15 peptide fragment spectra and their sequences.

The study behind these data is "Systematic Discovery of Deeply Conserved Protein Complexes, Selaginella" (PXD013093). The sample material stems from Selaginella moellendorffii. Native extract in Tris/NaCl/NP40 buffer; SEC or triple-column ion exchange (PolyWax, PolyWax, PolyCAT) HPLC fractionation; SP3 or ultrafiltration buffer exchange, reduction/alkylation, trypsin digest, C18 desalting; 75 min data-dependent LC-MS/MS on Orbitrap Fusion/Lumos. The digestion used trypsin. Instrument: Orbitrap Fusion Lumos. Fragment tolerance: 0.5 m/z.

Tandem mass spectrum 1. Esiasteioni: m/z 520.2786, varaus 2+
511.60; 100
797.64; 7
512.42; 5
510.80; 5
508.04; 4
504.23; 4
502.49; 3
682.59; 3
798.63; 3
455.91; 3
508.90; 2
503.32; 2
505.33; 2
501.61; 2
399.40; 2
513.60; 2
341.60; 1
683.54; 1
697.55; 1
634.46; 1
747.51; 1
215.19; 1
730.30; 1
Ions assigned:
682.59: y5
797.64: y6
455.91: y7 2+
502.49: y4-NH3
504.23: b4-NH3
511.60: precursor-H2O 2+
683.54: y5 isotope
798.63: y6 isotope
Top candidate: EIDYMLKK (90%)
PTMs: none; Mass error: +0.7 ppm; Protein match: Ribulose bisphosphate carboxylase small subunit, chloroplastic (RBCS, D8RKP5); Species: Selaginella moellendorffii

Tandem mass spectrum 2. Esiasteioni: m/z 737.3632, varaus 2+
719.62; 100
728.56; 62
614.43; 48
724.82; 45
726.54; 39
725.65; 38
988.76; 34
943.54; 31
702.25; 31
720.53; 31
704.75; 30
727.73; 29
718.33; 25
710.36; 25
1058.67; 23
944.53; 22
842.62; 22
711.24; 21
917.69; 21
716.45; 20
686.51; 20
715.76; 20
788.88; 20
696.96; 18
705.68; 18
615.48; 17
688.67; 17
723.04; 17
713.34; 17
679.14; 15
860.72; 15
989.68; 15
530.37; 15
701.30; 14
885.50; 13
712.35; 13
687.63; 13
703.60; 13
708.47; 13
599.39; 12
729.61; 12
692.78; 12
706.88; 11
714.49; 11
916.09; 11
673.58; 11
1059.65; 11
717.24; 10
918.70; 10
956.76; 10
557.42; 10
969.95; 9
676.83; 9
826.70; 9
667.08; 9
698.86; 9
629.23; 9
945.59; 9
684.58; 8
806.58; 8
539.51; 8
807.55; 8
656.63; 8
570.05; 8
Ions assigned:
614.43: y6
917.69: y9
988.76: y10
557.42: b6
686.51: b7
860.72: b9
684.58: y7-NH3
539.51: b6-H2O
842.62: b9-H2O
728.56: precursor-H2O 2+
615.48: y6 isotope
918.70: y9 isotope
989.68: y10 isotope
Top candidate: SPSTIAESSPPASSR (90%)
PTMs: none; Mass error: +0.8 ppm; Protein match: Fe-S metabolism associated domain-containing protein (SELMODRAFT_441524, D8RKD0); Species: Selaginella moellendorffii

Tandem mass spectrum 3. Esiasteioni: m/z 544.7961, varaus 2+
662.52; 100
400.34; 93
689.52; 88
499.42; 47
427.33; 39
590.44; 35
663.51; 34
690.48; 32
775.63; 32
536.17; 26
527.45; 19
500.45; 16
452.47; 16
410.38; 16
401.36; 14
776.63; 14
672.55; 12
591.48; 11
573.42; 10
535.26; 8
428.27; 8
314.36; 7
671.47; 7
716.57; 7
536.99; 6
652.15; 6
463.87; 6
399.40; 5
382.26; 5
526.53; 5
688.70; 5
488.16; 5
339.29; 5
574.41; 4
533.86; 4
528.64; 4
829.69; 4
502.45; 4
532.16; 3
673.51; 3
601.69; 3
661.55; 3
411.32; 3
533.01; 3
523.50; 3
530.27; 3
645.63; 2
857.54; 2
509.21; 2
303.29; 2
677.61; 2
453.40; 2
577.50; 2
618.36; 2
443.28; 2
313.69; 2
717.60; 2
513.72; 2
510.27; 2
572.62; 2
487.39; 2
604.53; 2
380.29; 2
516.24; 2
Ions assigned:
303.29: y3
400.34: y4
499.42: y5
662.52: y6
775.63: y7
452.47: y8 2+
314.36: b4
427.33: b5
590.44: b6
689.52: b7
857.54: b9
410.38: b5-NH3
573.42: b6-NH3
671.47: b7-H2O
672.55: b7-NH3
399.40: a5
661.55: a7
536.17: precursor-H2O 2+
401.36: y4 isotope
411.32: b5-NH3 isotope
428.27: b5 isotope
500.45: y5 isotope
574.41: b6-NH3 isotope
591.48: b6 isotope
663.51: y6 isotope
673.51: b7-NH3 isotope
690.48: b7 isotope
776.63: y7 isotope
Top candidate: GGAQLYVPAGR (99%)
PTMs: none; Mass error: +0.2 ppm

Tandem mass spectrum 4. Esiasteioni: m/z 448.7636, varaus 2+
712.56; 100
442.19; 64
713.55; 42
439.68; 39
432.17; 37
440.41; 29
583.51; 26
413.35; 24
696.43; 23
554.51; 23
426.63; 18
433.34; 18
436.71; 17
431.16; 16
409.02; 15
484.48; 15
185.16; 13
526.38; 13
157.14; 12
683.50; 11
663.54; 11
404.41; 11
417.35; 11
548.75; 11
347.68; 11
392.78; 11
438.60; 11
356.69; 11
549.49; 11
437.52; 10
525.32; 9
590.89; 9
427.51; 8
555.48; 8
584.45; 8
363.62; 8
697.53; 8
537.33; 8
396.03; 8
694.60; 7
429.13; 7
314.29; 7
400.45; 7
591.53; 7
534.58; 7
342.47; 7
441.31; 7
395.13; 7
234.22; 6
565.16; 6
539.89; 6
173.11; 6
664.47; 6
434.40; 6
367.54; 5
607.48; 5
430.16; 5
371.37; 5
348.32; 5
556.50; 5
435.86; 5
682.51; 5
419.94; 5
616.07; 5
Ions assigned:
234.22: y2
371.37: y3
484.48: y4
583.51: y5
712.56: y6
185.16: b2
314.29: b3
413.35: b4
526.38: b5
663.54: b6
694.60: y6-H2O
439.68: precursor-H2O 2+
584.45: y5 isotope
664.47: b6 isotope
713.55: y6 isotope
Top candidate: AIEVLHSK (99%)
PTMs: none; Mass error: -0.1 ppm; Protein match: SGNH hydrolase-type esterase domain-containing protein (SELMODRAFT_75536, D8QQZ7); Species: Selaginella moellendorffii

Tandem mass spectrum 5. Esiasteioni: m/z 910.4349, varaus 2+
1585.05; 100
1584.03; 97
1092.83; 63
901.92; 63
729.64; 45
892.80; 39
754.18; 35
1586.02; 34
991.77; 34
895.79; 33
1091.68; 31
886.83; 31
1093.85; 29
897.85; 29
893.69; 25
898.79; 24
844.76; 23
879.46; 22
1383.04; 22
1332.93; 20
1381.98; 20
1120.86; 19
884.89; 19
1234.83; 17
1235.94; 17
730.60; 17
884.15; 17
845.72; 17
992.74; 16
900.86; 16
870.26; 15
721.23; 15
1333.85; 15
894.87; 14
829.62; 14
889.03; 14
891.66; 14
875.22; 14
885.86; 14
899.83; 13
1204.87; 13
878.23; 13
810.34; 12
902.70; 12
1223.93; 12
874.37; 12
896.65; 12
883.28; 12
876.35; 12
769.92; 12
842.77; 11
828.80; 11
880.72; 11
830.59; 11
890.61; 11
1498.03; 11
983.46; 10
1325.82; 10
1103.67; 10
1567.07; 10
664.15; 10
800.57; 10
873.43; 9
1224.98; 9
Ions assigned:
729.64: y6
844.76: y7
991.77: y8
1120.86: y9
1234.83: y10
1381.98: y11
1584.03: y13
829.62: b7
1091.68: b9
1204.87: b10
1332.93: b11
901.92: precursor-H2O 2+
730.60: y6 isotope
992.74: y8 isotope
1333.85: b11 isotope
1585.05: y13 isotope
Top candidate: HVSDFNEFDLQAELR (99%)
PTMs: none; Mass error: +0.9 ppm; Protein match: etheroleic acid synthase (CYP74K3, D8S631); Species: Selaginella moellendorffii

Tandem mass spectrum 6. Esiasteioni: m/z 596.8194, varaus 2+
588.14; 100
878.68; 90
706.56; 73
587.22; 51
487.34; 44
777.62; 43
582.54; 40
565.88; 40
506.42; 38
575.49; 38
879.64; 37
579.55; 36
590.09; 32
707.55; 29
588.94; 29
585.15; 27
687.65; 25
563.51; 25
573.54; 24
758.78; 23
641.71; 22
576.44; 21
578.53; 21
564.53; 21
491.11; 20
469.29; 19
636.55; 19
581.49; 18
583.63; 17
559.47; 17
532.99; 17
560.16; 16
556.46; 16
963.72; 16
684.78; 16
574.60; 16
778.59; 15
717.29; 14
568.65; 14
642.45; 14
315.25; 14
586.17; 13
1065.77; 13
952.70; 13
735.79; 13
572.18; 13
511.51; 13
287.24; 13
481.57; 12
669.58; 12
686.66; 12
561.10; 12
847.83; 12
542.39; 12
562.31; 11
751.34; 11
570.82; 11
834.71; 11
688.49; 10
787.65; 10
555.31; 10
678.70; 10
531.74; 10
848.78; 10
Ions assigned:
506.42: y4
706.56: y6
777.62: y7
878.68: y8
315.25: b4
487.34: b6
687.65: b8
575.49: y5-H2O
582.54: b7-H2O
669.58: b8-H2O
287.24: a4
588.14: precursor-H2O 2+
583.63: b7-H2O isotope
707.55: y6 isotope
778.59: y7 isotope
879.64: y8 isotope
Top candidate: ASGVTAISPYAR (90%)
PTMs: none; Mass error: -0.5 ppm

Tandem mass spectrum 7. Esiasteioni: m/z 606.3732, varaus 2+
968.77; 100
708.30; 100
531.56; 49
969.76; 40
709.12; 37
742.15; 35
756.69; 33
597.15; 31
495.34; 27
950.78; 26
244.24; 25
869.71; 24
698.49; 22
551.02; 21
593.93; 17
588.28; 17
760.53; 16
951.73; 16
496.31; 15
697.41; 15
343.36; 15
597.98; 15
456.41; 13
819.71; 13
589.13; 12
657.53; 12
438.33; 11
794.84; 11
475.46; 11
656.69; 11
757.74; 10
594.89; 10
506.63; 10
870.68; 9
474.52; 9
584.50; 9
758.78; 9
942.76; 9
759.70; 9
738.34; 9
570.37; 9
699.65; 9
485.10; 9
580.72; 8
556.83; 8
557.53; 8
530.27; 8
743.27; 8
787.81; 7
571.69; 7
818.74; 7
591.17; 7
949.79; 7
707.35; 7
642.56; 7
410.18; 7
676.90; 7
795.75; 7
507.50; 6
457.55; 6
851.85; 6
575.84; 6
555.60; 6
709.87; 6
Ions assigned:
244.24: y2
343.36: y3
570.37: y5
657.53: y6
756.69: y7
942.76: y9
555.60: b6
642.56: b7
869.71: b9
968.77: b10
950.78: b10-H2O
438.33: b5-H2O or y4-H2O
456.41: y4 or b5
597.15: precursor-H2O 2+
757.74: y7 isotope
870.68: b9 isotope
969.76: b10 isotope
Top candidate: GVISVVSNLVPK (99%)
PTMs: none; Mass error: +2.7 ppm

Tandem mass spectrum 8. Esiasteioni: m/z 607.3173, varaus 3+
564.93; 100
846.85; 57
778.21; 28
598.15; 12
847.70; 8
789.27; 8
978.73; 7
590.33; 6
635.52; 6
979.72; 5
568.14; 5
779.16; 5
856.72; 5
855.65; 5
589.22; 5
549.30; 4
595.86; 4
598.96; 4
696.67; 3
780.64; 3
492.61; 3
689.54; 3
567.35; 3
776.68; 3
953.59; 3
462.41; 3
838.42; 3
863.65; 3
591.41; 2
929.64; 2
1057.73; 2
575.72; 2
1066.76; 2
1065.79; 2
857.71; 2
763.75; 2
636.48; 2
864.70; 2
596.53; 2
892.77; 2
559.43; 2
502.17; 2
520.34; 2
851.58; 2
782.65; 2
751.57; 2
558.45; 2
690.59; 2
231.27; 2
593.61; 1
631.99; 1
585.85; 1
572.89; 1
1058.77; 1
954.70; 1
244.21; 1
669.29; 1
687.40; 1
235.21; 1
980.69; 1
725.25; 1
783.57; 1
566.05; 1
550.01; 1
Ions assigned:
635.52: y5
567.35: y9 2+
778.21: y12 2+
846.85: y13 2+
564.93: y13 3+
636.48: y5 isotope
Top candidate: KHYEELQEKPFFPK (99%)
PTMs: none; Mass error: -0.2 ppm

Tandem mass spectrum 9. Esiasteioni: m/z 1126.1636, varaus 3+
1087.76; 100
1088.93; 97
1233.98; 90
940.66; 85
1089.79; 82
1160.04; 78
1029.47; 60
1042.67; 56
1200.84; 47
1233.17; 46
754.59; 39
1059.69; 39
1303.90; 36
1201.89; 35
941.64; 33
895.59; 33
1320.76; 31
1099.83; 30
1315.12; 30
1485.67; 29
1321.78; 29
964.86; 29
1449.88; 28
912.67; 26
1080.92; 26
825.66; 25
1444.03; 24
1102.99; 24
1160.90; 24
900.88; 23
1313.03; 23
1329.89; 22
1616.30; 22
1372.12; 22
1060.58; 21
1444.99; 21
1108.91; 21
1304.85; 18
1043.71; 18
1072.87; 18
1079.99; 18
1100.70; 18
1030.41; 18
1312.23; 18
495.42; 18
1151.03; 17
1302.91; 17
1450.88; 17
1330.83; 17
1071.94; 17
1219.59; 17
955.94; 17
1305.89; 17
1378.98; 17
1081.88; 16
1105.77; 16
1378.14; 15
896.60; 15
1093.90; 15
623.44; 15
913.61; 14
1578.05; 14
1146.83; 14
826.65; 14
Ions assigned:
495.42: y4
623.44: y5
754.59: y6
825.66: y7
940.66: y8
1087.76: y9
1200.84: y10
1329.89: y11
1444.03: y12
900.88: y15 2+
964.86: y16 2+
1102.99: y18 2+
1233.17: y21 2+
912.67: b7
1059.69: b8
1320.76: b11
1449.88: b12
1312.23: b22 2+
1093.90: y18-H2O 2+
895.59: b7-NH3
1042.67: b8-NH3
826.65: y7 isotope
896.60: b7-NH3 isotope
913.61: b7 isotope
941.64: y8 isotope
1043.71: b8-NH3 isotope
1060.58: b8 isotope
1201.89: y10 isotope
1321.78: b11 isotope
1330.83: y11 isotope
1444.99: y12 isotope
1450.88: b12 isotope
Top candidate: YLNDENYFGGFEQQDLNELFDAMQSNFK (99%)
PTMs: none; Mass error: +0.7 ppm

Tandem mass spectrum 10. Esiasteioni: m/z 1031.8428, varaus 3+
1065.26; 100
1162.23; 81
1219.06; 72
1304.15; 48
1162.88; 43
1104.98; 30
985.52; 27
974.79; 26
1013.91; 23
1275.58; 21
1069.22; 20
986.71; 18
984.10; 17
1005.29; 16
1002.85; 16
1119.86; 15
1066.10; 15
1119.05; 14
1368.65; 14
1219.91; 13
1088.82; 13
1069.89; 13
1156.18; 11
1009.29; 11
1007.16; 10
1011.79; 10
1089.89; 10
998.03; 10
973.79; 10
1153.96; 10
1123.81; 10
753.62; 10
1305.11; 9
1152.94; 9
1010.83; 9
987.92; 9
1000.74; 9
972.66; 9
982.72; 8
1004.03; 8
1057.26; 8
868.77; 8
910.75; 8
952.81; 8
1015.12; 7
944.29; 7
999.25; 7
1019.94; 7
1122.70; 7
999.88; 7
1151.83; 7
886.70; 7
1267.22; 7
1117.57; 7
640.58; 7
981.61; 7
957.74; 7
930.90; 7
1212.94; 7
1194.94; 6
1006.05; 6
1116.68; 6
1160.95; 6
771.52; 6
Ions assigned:
1065.26: y10
1069.22: y20 2+
1104.98: y21 2+
1162.23: y22 2+
1219.06: y23 2+
1275.58: y24 2+
1304.15: y25 2+
1368.65: y26 2+
974.79: y27 3+
771.52: b7
1066.10: y10 isotope
Top candidate: ATWEGLIDASDADLIAEQEIWAATHPAAK (90%)
PTMs: none; Mass error: -0.8 ppm

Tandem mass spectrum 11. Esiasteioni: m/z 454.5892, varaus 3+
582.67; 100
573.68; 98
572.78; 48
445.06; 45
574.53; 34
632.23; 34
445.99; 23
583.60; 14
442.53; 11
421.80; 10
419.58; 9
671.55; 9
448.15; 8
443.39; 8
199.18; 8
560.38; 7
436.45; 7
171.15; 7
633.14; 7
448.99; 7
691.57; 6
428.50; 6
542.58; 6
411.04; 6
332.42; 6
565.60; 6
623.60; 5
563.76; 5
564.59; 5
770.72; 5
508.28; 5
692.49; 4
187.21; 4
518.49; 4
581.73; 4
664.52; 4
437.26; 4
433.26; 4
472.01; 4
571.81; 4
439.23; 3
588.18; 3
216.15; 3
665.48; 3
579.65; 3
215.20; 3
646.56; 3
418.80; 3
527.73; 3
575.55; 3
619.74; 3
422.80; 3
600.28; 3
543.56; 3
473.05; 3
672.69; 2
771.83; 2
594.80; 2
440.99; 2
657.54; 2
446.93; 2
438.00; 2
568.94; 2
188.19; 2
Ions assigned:
428.50: y4
542.58: y5
671.55: y6
770.72: y7
582.67: y10 2+
632.23: y11 2+
421.80: y11 3+
691.57: b6
572.78: b10 2+
543.56: y5 isotope
672.69: y6 isotope
771.83: y7 isotope
Top candidate: VVQHQVENPIAK (98%)
PTMs: none; Mass error: -0.4 ppm

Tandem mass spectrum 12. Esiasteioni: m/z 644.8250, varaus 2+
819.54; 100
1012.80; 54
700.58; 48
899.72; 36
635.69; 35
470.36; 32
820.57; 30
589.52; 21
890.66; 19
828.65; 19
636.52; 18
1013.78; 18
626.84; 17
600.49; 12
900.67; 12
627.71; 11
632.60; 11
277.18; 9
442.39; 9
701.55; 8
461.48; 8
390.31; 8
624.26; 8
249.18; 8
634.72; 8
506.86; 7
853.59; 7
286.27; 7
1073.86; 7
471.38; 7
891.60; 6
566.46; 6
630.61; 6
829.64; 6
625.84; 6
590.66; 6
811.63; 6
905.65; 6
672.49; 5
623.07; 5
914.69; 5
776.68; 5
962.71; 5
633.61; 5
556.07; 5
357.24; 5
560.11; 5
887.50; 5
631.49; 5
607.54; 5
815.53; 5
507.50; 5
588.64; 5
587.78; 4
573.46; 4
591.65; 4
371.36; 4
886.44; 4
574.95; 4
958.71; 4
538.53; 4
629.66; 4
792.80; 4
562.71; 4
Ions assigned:
607.54: y5
819.54: y7
890.66: y8
286.27: b3
470.36: b5
958.71: b9
589.52: y5-H2O
811.63: b8-H2O
371.36: a4
442.39: a5 or y4-H2O
635.69: precursor-H2O 2+
471.38: b5 isotope
590.66: y5-H2O isotope
820.57: y7 isotope
891.60: y8 isotope
Top candidate: LGDLAPDFEPSK (99%)
PTMs: none; Mass error: +0.6 ppm; Protein match: BAHD family acyltransferase, clade I (BAHDa5-1, D8R1J9); Species: Selaginella moellendorffii

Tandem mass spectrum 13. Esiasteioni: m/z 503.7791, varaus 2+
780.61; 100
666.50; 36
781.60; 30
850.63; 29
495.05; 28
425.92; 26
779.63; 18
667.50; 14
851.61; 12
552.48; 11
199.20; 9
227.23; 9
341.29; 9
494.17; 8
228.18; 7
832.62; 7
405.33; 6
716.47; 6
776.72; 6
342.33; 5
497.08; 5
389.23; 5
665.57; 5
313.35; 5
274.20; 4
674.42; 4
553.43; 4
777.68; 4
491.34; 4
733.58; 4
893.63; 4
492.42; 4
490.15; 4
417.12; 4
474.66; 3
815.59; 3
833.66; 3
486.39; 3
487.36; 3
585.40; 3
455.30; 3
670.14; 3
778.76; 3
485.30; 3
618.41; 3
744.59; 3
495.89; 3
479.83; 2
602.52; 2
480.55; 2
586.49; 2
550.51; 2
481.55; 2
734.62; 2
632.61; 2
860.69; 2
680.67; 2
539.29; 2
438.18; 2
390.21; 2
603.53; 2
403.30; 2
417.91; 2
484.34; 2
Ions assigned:
405.33: y3
552.48: y4
666.50: y5
779.63: y6
850.63: y7
425.92: y7 2+
341.29: b4
602.52: b6
733.58: b7
832.62: b8
585.40: b6-NH3
716.47: b7-NH3
815.59: b8-NH3
313.35: a4
495.05: precursor-H2O 2+
553.43: y4 isotope
667.50: y5 isotope
734.62: b7 isotope
851.61: y7 isotope
Top candidate: GVAINFMVR (99%)
PTMs: none; Mass error: +0.7 ppm; Protein match: RNA helicase (SELMODRAFT_116103, D8R691); Species: Selaginella moellendorffii

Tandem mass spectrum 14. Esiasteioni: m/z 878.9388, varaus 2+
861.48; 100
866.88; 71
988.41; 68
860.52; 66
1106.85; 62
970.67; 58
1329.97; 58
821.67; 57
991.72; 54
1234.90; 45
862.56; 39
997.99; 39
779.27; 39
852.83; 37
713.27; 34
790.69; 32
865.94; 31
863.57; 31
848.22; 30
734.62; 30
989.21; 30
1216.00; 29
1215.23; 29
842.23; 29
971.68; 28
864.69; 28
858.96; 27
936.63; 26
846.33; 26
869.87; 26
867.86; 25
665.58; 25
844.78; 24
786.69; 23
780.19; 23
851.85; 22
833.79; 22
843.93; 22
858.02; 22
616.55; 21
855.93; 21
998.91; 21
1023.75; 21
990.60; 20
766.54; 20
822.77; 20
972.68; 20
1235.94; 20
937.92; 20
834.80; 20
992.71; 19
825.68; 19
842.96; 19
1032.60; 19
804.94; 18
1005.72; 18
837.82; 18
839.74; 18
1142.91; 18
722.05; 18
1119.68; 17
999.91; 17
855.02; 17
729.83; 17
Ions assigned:
734.62: y7
821.67: y8
991.72: y10
1106.85: y11
1234.90: y12
766.54: b6
936.63: b8
1023.75: b9
1005.72: b9-H2O
822.77: y8 isotope
992.71: y10 isotope
1235.94: y12 isotope
Top candidate: FEFVQDIGSGNFGIAR (90%)
PTMs: none; Mass error: +2.9 ppm

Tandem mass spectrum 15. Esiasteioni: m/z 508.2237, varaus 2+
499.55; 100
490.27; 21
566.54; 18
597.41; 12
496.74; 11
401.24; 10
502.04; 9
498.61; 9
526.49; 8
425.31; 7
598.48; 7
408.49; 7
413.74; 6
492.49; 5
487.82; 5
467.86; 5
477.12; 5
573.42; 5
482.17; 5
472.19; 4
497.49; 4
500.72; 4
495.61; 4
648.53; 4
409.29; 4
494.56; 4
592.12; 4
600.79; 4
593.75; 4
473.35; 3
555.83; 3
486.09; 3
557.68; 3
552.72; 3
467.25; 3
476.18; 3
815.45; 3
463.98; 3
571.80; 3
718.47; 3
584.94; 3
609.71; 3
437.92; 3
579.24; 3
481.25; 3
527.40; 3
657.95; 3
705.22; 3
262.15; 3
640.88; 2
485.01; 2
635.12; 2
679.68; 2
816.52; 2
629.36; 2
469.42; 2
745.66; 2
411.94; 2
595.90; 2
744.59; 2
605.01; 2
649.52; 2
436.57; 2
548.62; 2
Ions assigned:
262.15: y2
425.31: y3
526.49: y4
597.41: y5
815.45: y7
490.27: b5
401.24: b4-H2O
472.19: b5-H2O
573.42: b6-H2O
499.55: precursor-H2O 2+
527.40: y4 isotope
Top candidate: EAAM(ox)ATYDK (99%)
PTMs: oxidation on M4; Mass error: +0.0 ppm